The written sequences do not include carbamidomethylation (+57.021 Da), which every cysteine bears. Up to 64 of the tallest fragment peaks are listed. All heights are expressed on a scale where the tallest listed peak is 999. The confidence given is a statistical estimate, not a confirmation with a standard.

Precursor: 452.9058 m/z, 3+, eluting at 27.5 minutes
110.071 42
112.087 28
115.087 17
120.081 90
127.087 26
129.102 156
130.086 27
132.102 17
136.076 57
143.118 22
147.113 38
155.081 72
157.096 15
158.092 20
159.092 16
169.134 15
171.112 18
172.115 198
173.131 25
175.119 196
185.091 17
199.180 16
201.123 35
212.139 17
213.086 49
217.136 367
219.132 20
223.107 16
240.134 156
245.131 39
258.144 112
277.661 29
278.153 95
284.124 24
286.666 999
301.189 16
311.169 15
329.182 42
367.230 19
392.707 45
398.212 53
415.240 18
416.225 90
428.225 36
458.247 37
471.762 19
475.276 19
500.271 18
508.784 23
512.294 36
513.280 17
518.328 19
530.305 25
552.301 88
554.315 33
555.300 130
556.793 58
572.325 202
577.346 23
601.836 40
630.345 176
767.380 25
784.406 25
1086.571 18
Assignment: MLGSLAPDPGSRR
Confidence: 0.99
Other candidates: none in contention
Formula: C56H97N19O18S; Monoisotopic mass: 1355.6980 Da; Mass error: -1.8 ppm; Explained intensity: 68%; Backbone bonds with an ion: 6 of 12; Neutral mass: 1355.696 Da; Order not fixed by the main ion series: M1-L2, G3-L5, P7-D8, G10-R12
Fragment matches: 112.087 = Imm-R-NH3 | 127.087 = int(PG-CO) | 143.118 = int(LG-CO) | 155.081 = int(PG) | 158.092 = y1-NH3 | 171.112 = int(LG) | 175.119 = y1 | 185.091 = int(PD-CO) | 201.123 = int(SL) | 213.086 = int(PD) | 217.136 = a2 | 240.134 = int(LGS-H2O) | 245.131 = b2 | 258.144 = int(LGS) | 277.661 = y5-H2O 2+ | 278.153 = y5-NH3 2+ | 284.124 = int(APD) | 286.666 = y5 2+ | 329.182 = int(GSLA) | 392.707 = y7 2+ | 398.212 = int(PGSR) | 428.225 = y8 2+ | 458.247 = y4-NH3 | 475.276 = y4 | 554.315 = y5-H2O | 555.300 = b6-H2O | 556.793 = y11 2+ | 572.325 = y5 | 767.380 = b8-H2O | 784.406 = y7

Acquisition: Recorded for this sample: run type: standard. Fragmentation = HCD. Material: synthetic peptides.